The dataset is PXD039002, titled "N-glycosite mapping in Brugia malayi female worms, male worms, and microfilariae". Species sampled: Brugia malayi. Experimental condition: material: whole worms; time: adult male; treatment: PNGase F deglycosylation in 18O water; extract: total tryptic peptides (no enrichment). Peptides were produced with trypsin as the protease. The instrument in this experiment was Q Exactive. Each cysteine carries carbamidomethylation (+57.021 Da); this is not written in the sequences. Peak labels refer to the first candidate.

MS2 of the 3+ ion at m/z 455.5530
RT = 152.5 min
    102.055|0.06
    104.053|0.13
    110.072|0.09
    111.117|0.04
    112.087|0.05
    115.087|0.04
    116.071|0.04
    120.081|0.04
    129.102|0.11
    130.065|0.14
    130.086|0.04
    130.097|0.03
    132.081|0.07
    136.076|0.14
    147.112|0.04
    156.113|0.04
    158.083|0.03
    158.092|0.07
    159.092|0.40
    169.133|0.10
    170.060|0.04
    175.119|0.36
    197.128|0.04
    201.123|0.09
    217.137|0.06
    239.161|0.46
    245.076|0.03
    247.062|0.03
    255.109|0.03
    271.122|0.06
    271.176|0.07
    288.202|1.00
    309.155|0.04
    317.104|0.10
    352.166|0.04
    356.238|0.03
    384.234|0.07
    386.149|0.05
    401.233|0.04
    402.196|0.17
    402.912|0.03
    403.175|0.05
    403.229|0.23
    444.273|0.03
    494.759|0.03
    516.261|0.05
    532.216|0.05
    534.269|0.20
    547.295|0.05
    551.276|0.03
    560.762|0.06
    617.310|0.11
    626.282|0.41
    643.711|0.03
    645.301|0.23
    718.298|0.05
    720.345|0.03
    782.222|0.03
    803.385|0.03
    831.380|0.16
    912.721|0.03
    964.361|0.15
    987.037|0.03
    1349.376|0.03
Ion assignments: 102.055 imm E, 104.053 imm M, 112.087 imm R-NH3, 158.092 y1-NH3, 159.092 imm W, 175.119 y1, 217.137 a2, 245.076 int. DE, 271.176 y2-NH3, 288.202 y2, 352.166 y5-NH3(2+), 401.233 b3, 403.175 int. MRD, 403.229 y3, 516.261 b4, 532.216 int. MRDE, 534.269 y4, 560.762 y8(2+), 617.310 a5, 626.282 y9(2+), 645.301 b5, 720.345 y5, 803.385 a6, 831.380 b6
Possible peptides:
1) IMRDEWMDIR (firm)
Formula: C58H93N17O17S2
Calculated mass: 1363.6377 Da
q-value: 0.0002
From protein: Bm6937 (Bm6937, A0A0J9YBU0)
Position in protein: 202-211
Precursor neutral mass: 1363.637 Da
Order not fixed by the main ion series: none